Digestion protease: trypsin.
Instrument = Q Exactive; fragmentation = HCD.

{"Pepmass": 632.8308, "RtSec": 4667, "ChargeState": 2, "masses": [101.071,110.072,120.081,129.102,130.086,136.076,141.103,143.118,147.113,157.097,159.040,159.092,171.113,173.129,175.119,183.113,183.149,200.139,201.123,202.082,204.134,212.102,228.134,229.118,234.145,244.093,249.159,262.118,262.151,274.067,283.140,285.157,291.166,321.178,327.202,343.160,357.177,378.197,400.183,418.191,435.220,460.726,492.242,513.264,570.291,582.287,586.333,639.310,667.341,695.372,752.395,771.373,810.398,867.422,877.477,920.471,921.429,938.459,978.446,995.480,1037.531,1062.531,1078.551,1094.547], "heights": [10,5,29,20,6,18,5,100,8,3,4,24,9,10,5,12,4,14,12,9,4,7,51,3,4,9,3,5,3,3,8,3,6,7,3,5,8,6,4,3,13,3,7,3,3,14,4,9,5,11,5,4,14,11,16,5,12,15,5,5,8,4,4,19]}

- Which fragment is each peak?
  147.113 [y1]; 234.145 [y2]; 321.178 [y3]; 435.220 [y4]; 582.287 [y5]; 695.372 [y6]; 810.398 [y7]; 938.459 [y8]; 1037.531 [y9]; 1094.547 [y10]; 171.113 [b1]; 228.134 [b2]; 327.202 [b3]; 570.291 [b5]; 129.102 [y1-18]; 130.086 [y1-17]; 418.191 [y4-17]; 921.429 [y8-17]; 460.726 [y8-18^2+]; 143.118 [a1]; 200.139 [a2]; 157.097 [internal-GV]; 201.123 [internal-DL-28]; 202.082 [internal-NS]; 229.118 [internal-DL]; 244.093 [internal-QD]; 262.118 [internal-FN]; 285.157 [internal-GVQ]; 343.160 [internal-VQD]; 357.177 [internal-QDL]; 400.183 [internal-GVQD]; 101.071 [Imm-Q]; 120.081 [Imm-F]

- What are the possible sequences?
  [Carbamidomethyl]-LGVQDLFNSSK (0.85) or something unlisted (0.15)

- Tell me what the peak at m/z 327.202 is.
  The ion b3 accounts for m/z 327.202: the first 3 residues (LGV), charge 1+.

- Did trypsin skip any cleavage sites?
  Zero missed sites.

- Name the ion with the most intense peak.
  At m/z 143.118 the ion is a1, which denotes the first residue (L), charge 1+, minus CO.